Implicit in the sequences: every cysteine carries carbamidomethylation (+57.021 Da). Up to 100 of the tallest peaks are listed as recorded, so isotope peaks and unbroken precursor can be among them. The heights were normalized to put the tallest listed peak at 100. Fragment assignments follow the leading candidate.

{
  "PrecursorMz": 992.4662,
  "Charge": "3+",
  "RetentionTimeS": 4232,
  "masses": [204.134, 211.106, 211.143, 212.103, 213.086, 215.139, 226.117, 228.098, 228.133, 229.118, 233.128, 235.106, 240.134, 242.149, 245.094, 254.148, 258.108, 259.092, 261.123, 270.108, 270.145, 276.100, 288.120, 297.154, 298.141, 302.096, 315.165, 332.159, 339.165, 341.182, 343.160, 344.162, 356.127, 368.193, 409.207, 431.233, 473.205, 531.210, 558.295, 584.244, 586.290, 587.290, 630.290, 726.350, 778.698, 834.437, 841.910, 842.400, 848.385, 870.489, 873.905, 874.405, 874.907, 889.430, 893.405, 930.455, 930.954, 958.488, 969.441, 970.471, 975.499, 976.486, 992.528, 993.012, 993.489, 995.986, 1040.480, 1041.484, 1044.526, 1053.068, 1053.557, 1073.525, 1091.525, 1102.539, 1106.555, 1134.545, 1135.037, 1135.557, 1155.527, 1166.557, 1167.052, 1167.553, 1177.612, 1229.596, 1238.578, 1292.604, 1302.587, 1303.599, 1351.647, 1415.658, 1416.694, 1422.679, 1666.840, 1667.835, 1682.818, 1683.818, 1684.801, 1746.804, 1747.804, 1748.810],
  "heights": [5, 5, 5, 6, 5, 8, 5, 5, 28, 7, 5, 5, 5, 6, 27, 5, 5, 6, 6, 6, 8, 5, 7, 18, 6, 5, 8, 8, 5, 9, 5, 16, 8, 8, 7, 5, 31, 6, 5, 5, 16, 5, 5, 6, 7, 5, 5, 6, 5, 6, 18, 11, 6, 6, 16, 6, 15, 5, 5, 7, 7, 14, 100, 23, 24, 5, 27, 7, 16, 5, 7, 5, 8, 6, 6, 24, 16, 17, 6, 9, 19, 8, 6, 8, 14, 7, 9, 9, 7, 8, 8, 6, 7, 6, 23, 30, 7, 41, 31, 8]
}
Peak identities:
* 726.350 = y5
* 969.441 = y7
* 1040.480 = y8
* 1155.527 = y9
* 1302.587 = y10
* 1415.658 = y11
* 1746.804 = y14
* 873.905 = y14 2+
* 930.455 = y15 2+
* 1044.526 = y17 2+
* 1166.557 = y19 2+
* 228.133 = b2
* 315.165 = b3
* 1229.596 = b11
* 976.486 = y8-CH4SO
* 1238.578 = y10-CH4SO
* 1682.818 = y14-CH4SO
* 841.910 = y14-CH4SO 2+
* 1134.545 = y19-CH4SO 2+
* 211.106 = b2-NH3
* 297.154 = b3-H2O
* 298.141 = b3-NH3
* 368.193 = b4-H2O
* 270.108 = int. SAE-H2O
* 288.120 = int. SAE
* 332.159 = int. PYA
* 344.162 = int. PM[Oxidation]V
* 473.205 = int. EPM[Oxidation]V
* 586.290 = int. PM[Oxidation]VEL
* 587.290 = int. PM[Oxidation]VEL M+1
* 874.405 = y14 2+ M+1
* 874.907 = y14 2+ M+2
* 1041.484 = y8 M+1
* 1135.037 = y19-CH4SO 2+ M+1
* 1167.052 = y19 2+ M+1
* 1167.553 = y19 2+ M+2
* 1303.599 = y10 M+1
* 1683.818 = y14-CH4SO M+1
* 1747.804 = y14 M+1
* 1748.810 = y14 M+2
Matches:
- LNSAEEPM[Oxidation]VELPYALFDAQDEFM[Oxidation]RK, almost certain
Monoisotopic mass: 2974.3729 Da
Precursor error: +1.3 ppm
Intensity explained: 50%
Measured neutral mass: 2974.377 Da
Residues whose order the peaks leave open: L1-N2, A4-E6, P7-M8, V9-E10, P12-A14, Q19-D20, E21-K25

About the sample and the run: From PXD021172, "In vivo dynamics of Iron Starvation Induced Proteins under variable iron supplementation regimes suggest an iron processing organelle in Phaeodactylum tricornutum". The specimen is from Phaeodactylum tricornutum. Sample conditions: material: cells. Proteolysis: trypsin. What were the spectra measured on? Q Exactive Plus.